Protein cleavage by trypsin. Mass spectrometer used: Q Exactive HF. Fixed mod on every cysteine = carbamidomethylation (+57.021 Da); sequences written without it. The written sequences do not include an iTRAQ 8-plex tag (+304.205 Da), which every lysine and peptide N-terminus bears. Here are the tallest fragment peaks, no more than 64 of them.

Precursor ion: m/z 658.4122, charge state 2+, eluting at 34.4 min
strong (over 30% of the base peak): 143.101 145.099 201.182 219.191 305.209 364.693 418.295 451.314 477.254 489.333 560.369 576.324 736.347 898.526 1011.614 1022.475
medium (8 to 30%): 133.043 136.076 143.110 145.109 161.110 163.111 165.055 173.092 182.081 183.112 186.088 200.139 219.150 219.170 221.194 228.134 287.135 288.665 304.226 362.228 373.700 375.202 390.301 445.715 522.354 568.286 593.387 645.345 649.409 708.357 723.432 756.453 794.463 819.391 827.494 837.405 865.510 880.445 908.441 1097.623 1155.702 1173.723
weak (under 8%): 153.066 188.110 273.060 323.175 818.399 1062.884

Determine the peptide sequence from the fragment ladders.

The uncharged mass of the precursor at m/z 658.4122 (2+) is 1314.810 Da.

Starting from water plus a proton (19.018), the y series reads from the C-terminus:
y1 451.314: +432.296 = K(+304.21)
y2 522.354: +71.040 = A
y3 593.387: +71.033 = A
y4 756.453: +163.066 = Y
y5 827.494: +71.041 = A
y6 898.526: +71.032 = A
From the last y ion to the whole peptide (MH+): 417.29 = L/I with the terminal +304.21

The b-ion series, read from the N-terminus, with a start of 1.007 (one proton):
b1 418.295: +417.288 = L/I with the terminal +304.21
b2 489.333: +71.038 = A
b3 560.369: +71.036 = A
b4 723.432: +163.063 = Y
b5 794.463: +71.031 = A
b6 865.510: +71.047 = A
MH+ - H2O - last b ion: 432.30 = K(+304.21)

This spectrum was matched to LAAYAAK, which has a computed mass of 1314.812 Da. These steps cannot tell L from I.

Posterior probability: 0.99
Assignments: 136.076 = imm Y | 305.209 = intact tag | 390.301 = a1+ | 418.295 = b1+ | 451.314 = y1+ | 489.333 = b2+ | 522.354 = y2+ | 560.369 = b3+ | 593.387 = y3+ | 649.409 = parent-H2O++ | 723.432 = b4+ | 756.453 = y4+ | 794.463 = b5+ | 827.494 = y5+ | 865.510 = b6+ | 898.526 = y6+